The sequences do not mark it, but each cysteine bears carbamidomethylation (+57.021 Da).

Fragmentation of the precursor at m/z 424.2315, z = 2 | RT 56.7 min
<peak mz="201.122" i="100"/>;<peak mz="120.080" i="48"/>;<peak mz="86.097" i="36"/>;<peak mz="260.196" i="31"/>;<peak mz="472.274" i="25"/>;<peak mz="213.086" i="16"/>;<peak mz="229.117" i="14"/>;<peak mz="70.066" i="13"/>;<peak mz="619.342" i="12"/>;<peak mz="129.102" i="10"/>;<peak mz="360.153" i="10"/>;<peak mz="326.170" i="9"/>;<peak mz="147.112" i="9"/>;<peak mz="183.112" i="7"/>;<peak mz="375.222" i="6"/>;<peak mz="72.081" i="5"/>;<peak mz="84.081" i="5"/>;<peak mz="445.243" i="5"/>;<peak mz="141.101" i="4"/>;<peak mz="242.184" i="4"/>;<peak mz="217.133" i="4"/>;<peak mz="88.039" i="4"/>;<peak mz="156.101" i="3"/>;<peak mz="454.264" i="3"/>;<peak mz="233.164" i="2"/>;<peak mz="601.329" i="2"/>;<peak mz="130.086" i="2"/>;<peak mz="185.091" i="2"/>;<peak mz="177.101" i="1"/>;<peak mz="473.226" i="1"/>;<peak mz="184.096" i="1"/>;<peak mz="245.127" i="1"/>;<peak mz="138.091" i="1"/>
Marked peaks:
70.066 → immonium P
84.081 → immonium K-17
86.097 → immonium L/I
88.039 → a(1)
120.080 → immonium F
129.102 → y(1)-18
130.086 → y(1)-17
147.112 → y(1)
185.091 → int PD-28
201.122 → a(2)
213.086 → int PD
217.133 → int FP-28
229.117 → b(2)
242.184 → y(2)-18
245.127 → int FP
260.196 → y(2)
326.170 → int PDL
360.153 → int FPD
375.222 → y(3)
454.264 → y(4)-18
472.274 → y(4)
601.329 → y(5)-18
619.342 → y(5)
Candidate sequences:
#1 DLFPDLK - 98%
PTMs: none; Elemental formula: C40H62N8O12; Error: -0.3 ppm; Bonds covered: 5 of 6; Protein match: Ribosomal protein S10 (rps10, F1DGN3); Position in protein: 95-101; Protein's organism: Phaeodactylum tricornutum; Observed mass: 846.448 Da; Order taken from the database: D1-L2

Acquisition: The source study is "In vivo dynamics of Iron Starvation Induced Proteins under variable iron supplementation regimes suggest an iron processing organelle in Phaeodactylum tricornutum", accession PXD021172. The sample was taken from Phaeodactylum tricornutum. Recorded for this sample: material: cells. The proteins were cleaved with trypsin. Tandem mass spectra were obtained on Q Exactive Plus.